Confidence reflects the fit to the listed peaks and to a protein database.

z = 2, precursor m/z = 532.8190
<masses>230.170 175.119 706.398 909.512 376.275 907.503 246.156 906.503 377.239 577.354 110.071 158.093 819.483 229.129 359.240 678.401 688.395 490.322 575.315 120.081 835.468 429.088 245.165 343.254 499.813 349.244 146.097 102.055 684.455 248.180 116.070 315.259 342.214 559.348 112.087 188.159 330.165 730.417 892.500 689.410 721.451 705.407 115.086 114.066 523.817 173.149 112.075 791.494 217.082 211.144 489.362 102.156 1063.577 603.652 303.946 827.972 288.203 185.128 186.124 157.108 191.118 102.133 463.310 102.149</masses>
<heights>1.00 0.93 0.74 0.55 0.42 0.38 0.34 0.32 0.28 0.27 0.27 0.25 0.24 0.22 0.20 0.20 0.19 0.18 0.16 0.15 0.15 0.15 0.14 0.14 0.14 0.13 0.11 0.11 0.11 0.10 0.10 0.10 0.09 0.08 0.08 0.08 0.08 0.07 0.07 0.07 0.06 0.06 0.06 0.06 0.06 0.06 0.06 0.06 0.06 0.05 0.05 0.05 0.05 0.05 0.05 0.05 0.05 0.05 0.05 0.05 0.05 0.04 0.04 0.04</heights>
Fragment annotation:
102.055	immonium E
112.087	immonium R-NH3
120.081	immonium F
157.108	y1-H2O
158.093	y1-NH3
175.119	y1
185.128	int(LA)
217.082	int(SE)
229.129	y2-NH3
230.170	whole tag
246.156	y2
330.165	int(ISE)
342.214	y3-NH3
349.244	a1
359.240	y3
377.239	b1
490.322	b2
523.817	p-H2O 2+
559.348	b3-H2O
575.315	y5
577.354	b3
678.401	a4
688.395	y6
706.398	b4
819.483	b5
Assignment: (+229.16)-FISELAR, high
PTMs: a TMT 6/10/11-plex tag on the N-terminus; Calculated monoisotopic mass: 1063.6229 Da; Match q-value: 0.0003; Order taken from the database: none

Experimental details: Species: Rattus norvegicus. Sample conditions: strain: INS-1E; material: cell lysate; medium: Krebs-Ringer bicarbonate HEPES buffer; multiplexed conditions: high glucose 16.7 mM and low glucose 2.5 mM at 5, 30 and 60 min. Digestion enzyme: trypsin. The data come from LTQ Orbitrap Elite.